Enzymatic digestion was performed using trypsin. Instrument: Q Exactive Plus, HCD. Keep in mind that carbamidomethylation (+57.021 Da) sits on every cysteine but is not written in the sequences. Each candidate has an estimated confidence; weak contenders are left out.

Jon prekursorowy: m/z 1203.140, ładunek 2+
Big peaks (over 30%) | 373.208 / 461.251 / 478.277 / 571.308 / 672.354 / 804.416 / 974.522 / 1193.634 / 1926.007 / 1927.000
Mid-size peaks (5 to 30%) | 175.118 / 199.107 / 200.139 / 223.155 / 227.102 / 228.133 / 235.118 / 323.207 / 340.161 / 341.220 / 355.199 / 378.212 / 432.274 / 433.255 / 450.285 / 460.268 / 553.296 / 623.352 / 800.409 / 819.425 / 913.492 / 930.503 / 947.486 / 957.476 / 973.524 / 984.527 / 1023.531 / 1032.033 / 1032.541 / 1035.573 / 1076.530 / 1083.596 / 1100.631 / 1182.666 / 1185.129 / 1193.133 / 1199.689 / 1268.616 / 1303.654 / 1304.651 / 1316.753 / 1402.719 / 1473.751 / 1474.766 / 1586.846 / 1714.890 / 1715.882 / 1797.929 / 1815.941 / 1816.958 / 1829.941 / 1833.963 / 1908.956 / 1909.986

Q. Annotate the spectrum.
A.
373.208 y3
571.308 y5
672.354 y6
819.425 y7
947.486 y8
1076.530 y9
1303.654 y11
1402.719 y12
1473.751 y13
1714.890 y15
1926.007 y17
1586.846 b14
355.199 y3-H2O
553.296 y5-H2O
1908.956 y17-NH3
1032.541 y18-H2O^2+
1816.958 b16-H2O
340.161 int(PNQ)
623.352 int(PNQIAV)
1304.651 y11 M+1
1474.766 y13 M+1
1715.882 y15 M+1
1927.000 y17 M+1

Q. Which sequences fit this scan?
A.
- (-17.03)-QVIRPNQIAVVQEQFTPTPEK (confidence 99%)

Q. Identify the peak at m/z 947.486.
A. mz=947.486; ion=y8; description=the last 8 residues (QFTPTPEK), charge 1+